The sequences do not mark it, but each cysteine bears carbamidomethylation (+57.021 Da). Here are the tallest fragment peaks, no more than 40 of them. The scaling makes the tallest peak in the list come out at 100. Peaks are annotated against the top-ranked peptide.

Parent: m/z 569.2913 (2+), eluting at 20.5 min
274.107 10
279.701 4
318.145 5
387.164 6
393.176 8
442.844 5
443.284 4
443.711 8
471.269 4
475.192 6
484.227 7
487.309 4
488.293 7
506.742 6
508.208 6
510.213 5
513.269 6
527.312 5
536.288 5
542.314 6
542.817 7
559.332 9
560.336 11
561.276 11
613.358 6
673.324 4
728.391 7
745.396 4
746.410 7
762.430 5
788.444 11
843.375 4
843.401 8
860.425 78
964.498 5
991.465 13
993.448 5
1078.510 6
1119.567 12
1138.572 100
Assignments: y3 +DMK 393.176 | y4 +D 508.208 | b4 488.293 | b5 +A 559.332 | b7 +AD 745.396 | b8 +D 860.425 | b9 +M 991.465 | b4-17 471.269 | b5-17 542.314 | b8-17 843.401
ID: RAFIAADDMK
Est. probability: 0.99
Calculated monoisotopic mass: 1136.5648 Da; Error: +2.8 ppm; Explained intensity: 33%; Bonds covered: 6 of 9; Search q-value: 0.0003; Protein match: Penicillin-binding protein 1A (BruAb1_0926, Q57DJ4); Protein positions: 384-393; Species: Brucella abortus

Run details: The origin of the sample is Brucella abortus. Conditions of this sample: material: cell lysate; extract: Strep-tag affinity pull-down of MpcA (MagStrep XT beads). Digestion was done with trypsin. MS used: timsTOF Pro.